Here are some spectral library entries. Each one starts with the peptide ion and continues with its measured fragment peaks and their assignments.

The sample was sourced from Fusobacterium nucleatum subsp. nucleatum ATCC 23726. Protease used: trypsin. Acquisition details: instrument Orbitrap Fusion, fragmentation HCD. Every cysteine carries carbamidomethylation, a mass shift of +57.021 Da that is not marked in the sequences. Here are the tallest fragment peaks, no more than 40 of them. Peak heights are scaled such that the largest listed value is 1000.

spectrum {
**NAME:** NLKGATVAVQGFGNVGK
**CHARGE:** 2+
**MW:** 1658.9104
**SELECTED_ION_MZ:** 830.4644
m/z & Rel. Int. & label \\
1432.800 & 124 & y15 \\
1304.698 & 625 & y14 \\
1247.692 & 151 &  \\
1176.639 & 344 & y12 \\
1075.590 & 233 & y11 \\
976.527 & 559 & y10 \\
905.482 & 317 & y9 \\
854.509 & 107 & b9 \\
813.446 & 142 &  \\
806.418 & 238 & y8 \\
801.452 & 153 &  \\
789.398 & 331 & y8-NH3 \\
788.416 & 136 &  \\
773.402 & 137 &  \\
755.435 & 175 & b8 \\
716.901 & 328 & y15^2 \\
684.406 & 135 & b7 \\
678.360 & 555 & y7 \\
621.341 & 203 & y6 \\
586.277 & 167 &  \\
528.316 & 107 &  \\
505.275 & 135 &  \\
484.290 & 222 & b5 \\
481.275 & 145 &  \\
475.251 & 122 &  \\
474.269 & 368 & y5 \\
467.263 & 109 & b5-NH3 \\
457.270 & 166 &  \\
439.264 & 115 &  \\
413.252 & 224 & b4 \\
400.219 & 155 & y4-NH3 \\
339.205 & 112 & b3-NH3 \\
303.205 & 199 & y3 \\
252.172 & 198 &  \\
228.135 & 300 & b2 \\
204.135 & 441 & y2 \\
200.139 & 1000 & a2 \\
183.112 & 148 &  \\
173.432 & 311 &  \\
147.113 & 197 & y1 \\
}
Probability: 99%